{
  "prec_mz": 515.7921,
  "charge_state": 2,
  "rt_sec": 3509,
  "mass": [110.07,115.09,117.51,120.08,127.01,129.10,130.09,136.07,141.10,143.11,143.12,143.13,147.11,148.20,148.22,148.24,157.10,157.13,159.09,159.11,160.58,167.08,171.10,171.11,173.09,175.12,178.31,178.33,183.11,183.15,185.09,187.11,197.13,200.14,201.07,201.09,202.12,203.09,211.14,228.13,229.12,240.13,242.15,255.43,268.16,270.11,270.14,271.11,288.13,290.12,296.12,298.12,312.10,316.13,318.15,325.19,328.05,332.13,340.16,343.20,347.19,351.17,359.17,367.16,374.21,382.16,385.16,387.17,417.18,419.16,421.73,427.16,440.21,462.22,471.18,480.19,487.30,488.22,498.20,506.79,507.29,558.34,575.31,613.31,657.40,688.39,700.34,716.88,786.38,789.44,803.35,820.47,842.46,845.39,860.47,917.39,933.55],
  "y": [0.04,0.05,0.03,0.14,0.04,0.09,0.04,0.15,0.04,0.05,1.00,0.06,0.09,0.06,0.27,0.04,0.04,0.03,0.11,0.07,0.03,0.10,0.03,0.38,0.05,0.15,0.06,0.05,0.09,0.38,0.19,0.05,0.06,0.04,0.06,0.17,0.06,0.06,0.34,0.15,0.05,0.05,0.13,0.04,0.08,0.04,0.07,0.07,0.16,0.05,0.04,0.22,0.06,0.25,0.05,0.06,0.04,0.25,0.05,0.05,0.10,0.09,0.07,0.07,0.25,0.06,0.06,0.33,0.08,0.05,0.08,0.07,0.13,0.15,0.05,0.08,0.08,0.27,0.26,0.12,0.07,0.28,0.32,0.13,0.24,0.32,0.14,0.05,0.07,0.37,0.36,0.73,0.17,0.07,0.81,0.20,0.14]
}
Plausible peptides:
1) GIATLLDAEK	99%
PTMs: none
Molecular formula: C45H79N11O16
Matched intensity: 31%
Bonds covered: 7 of 9
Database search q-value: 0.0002
Peptide ends: one end was not made by the enzyme
Assignments:
- 147.11: y1 +K
- 347.19: y3 +AE
- 462.22: y4 +D
- 575.31: y5 +L
- 688.39: y6 +L
- 789.44: y7 +T
- 860.47: y8 +A
- 171.11: b2 +GI
- 242.15: b3 +A
- 343.20: b4 +T
- 129.10: y1-18
- 130.09: y1-17
- 842.46: y8-18
- 421.73: y8-18^2
- 325.19: b4-18
- 143.12: a2
- 506.79: parent-18^2

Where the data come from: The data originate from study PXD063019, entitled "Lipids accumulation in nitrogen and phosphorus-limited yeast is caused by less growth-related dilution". Species in the dataset: Yarrowia lipolytica and Rhodotorula toruloides. The sample: strain: IFO0880; material: cells; method: label-free data-dependent acquisition, Orbitrap Fusion Lumos. Proteins were digested with trypsin. Fragmentation | HCD.